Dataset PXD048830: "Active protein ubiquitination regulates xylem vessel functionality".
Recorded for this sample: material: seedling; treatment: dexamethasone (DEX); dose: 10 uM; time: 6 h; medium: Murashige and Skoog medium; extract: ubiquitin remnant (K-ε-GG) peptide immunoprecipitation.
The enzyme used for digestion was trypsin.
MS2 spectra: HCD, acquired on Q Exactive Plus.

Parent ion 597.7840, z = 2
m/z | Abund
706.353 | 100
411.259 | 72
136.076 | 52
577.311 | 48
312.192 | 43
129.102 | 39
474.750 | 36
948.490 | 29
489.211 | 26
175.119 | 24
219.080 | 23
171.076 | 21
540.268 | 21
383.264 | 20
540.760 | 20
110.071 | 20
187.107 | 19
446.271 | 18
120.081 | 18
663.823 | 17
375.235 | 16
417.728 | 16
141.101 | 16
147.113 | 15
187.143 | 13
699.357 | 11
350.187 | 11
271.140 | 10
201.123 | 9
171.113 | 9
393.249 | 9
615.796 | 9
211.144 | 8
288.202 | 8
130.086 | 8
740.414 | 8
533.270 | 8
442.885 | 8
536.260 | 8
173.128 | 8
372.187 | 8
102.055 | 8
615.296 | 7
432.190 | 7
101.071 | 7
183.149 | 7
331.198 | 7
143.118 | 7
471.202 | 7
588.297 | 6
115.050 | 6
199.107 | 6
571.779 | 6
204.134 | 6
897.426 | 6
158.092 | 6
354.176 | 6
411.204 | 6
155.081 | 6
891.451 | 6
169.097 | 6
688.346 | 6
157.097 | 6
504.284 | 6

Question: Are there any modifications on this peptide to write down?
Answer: Yes, the following: a diglycine remnant of ubiquitin on K3.

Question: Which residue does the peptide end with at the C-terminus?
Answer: Arginine, i.e. R.

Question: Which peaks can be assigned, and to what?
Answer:
175.119 → y1 +R
288.202 → y2 +L
375.235 → y3 +S
446.271 → y4 +A
577.311 → y5 +M
706.353 → y6 +E
948.490 → y7 +K(+114.04)
474.750 → y7^2
540.268 → y8^2 +M
489.211 → b3 +DMK(+114.04)
158.092 → y1-17
688.346 → y6-18
471.202 → b3-18
219.080 → a2
102.055 → E immonium

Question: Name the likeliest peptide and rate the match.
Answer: DMK(+114.04)EMASLR, 0.99

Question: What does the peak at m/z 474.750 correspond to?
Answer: The peak at m/z 474.750 belongs to y7^2, i.e. the last 7 residues (KEMASLR), charge 2+.